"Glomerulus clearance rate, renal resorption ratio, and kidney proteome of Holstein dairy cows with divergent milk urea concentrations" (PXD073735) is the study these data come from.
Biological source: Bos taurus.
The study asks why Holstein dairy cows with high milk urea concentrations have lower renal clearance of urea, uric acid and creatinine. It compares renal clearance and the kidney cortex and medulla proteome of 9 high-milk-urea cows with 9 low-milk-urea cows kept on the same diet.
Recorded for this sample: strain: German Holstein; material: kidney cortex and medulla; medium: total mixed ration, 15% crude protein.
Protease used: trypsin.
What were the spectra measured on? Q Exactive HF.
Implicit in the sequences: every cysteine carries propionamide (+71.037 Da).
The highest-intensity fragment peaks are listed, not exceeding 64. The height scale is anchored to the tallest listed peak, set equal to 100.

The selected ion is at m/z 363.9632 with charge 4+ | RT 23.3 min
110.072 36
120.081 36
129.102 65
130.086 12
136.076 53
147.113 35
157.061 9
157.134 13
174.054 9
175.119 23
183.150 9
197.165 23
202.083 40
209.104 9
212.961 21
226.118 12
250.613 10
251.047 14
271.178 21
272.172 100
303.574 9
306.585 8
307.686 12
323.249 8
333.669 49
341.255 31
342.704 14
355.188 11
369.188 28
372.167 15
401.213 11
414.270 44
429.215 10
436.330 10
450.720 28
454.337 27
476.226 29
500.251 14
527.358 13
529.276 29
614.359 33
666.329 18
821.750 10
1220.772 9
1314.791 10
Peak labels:
mz,ion
175.12,y1 +R
272.17,y2 +P
401.21,y3 +E
529.28,y4 +Q
666.33,y5 +H
333.67,y5^2+
369.19,y6^2+ +A
450.72,y7^2+ +Y
500.25,y8^2+ +V
341.26,b3 +KVL
454.34,b4 +I
323.25,b3-H2O
436.33,b4-H2O
209.10,int AH
372.17,int YAH
110.07,imm. H
136.08,imm. Y
Rank 1: KVLIVYAHQEPR (confidence 0.99)
Mods: none
Formula: C67H109N19O17
Calculated monoisotopic mass: 1451.8249 Da
Precursor error: -0.8 ppm
Protein's organism: Bos taurus
Observed mass: 1451.824 Da
Residues the ladder does not order: K1-L3